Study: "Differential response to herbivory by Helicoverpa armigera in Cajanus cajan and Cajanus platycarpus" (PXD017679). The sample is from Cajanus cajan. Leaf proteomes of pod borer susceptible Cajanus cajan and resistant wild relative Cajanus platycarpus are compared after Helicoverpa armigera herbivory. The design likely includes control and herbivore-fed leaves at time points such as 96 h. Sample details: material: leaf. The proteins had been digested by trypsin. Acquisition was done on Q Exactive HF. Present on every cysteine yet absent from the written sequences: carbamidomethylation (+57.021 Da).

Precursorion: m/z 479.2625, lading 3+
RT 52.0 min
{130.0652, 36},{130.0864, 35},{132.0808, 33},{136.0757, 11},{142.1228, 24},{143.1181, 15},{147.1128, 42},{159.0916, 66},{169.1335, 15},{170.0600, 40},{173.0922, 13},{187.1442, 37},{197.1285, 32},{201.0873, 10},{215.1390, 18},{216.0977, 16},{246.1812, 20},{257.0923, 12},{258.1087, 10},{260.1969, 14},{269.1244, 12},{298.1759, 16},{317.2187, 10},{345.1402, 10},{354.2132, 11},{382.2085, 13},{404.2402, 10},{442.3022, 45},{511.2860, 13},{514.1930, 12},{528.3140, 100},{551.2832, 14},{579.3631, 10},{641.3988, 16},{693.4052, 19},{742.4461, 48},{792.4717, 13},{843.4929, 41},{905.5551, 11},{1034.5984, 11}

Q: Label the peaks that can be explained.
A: 147.1128 is y1 +K; 246.1812 is y2 +V; 442.3022 is y4 +PV; 579.3631 is y5 +H; 693.4052 is y6 +N; 792.4717 is y7 +V; 905.5551 is y8 +L; 1034.5984 is y9 +E; 130.0864 is y1-NH3; 514.1930 is b4-NH3; 345.1402 is SQE internal; 159.0916 is Imm-W

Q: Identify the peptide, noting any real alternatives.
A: WSQELVNHPVVK
Confidence: 99%
Also possible: none found

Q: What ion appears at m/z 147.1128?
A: m/z 147.1128 is identified as y1, representing the last residue (K), charge 1+.

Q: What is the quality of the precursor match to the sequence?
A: Calc. m/z 479.2613, error +2.6 ppm.

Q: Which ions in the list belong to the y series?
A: y1, y2, y4, y5, y6, y7, y8 and y9.

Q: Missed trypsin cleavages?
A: No.